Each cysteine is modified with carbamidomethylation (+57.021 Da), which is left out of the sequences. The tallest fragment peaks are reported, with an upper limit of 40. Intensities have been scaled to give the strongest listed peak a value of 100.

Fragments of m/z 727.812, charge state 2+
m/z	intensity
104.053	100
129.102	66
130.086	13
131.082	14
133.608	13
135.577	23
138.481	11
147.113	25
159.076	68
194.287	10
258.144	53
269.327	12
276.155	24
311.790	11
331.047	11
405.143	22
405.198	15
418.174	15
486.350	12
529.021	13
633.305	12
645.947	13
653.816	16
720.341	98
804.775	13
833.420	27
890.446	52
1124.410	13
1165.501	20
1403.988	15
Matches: {"TGMDCGLSLDEEK": 0.99}
Intensity explained: 77% | Bonds covered: 10 of 12 | Protein's organism: Mus musculus | Order not fixed by the main ion series: T1-G2, L9-D10
What each peak is:
Imm-M 104.053
y1-18 129.102
y1-17 130.086
a2 131.082
y1 147.113
b2 159.076
y2-18 258.144
y2 276.155
b4 405.143
y3 405.198
int(CGLS) 418.174
y5 633.305
y6 720.341
y7 833.420
y8 890.446
y10 1165.501

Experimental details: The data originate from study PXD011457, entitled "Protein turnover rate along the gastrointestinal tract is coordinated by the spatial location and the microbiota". Sample: Mus musculus. Recorded for this sample: fraction: SAX fraction pH 3. The peptides come from proteins digested with trypsin. Fragmentation = HCD.